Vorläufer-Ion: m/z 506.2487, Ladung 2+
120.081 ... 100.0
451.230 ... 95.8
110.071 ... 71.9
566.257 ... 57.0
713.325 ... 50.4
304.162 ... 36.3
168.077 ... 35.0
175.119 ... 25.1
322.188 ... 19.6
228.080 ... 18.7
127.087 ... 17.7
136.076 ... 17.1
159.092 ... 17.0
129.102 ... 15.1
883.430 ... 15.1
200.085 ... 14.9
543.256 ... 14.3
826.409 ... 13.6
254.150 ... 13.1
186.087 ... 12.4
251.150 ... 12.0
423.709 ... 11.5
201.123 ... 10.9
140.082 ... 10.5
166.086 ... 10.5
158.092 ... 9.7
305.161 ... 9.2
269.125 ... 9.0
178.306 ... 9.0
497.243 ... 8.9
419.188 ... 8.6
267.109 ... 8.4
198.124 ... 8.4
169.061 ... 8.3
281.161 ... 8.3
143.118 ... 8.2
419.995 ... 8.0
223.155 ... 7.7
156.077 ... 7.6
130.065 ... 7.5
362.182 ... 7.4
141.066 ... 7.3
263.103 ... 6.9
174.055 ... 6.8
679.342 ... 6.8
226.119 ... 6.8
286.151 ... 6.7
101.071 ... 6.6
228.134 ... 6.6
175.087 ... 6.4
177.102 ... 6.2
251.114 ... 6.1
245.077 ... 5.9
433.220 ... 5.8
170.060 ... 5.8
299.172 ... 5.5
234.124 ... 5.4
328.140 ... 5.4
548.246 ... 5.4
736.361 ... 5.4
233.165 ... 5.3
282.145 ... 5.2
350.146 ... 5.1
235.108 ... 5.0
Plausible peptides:
1. QGIFDERF - very high
Error: +0.7 ppm; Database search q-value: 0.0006; Protein match: Basement membrane-specific heparan sulfate proteoglycan core protein (O3P69_003490, A0AAW0UMJ9); Residues: 1927-1934; Precursor neutral mass: 1010.483 Da; Cleavage: one end was not made by the enzyme
Annotation: Imm-F 120.081; y3 451.230; y4 566.257; y5 713.325; b2-H2O 168.077; y2 322.188; y7 883.430; b5-H2O 543.256; y6 826.409; b2 186.087; b7++ 423.709; y1 166.086; a2 158.092; y2-NH3 305.161; precursor-H2O++ 497.243; b2-NH3 169.061; b3-H2O 281.161; int(FD) 263.103; int(ER) 286.151; a1 101.071; int(DE) 245.077; y3-H2O 433.220; b3 299.172; y4-H2O 548.246; b3-NH3 282.145; int(FD-CO) 235.108

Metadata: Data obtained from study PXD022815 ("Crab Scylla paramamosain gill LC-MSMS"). Organism(s): Scylla paramamosain. Proteolysis: trypsin. Instrument used: Orbitrap Fusion Lumos. Fragmentation used: HCD.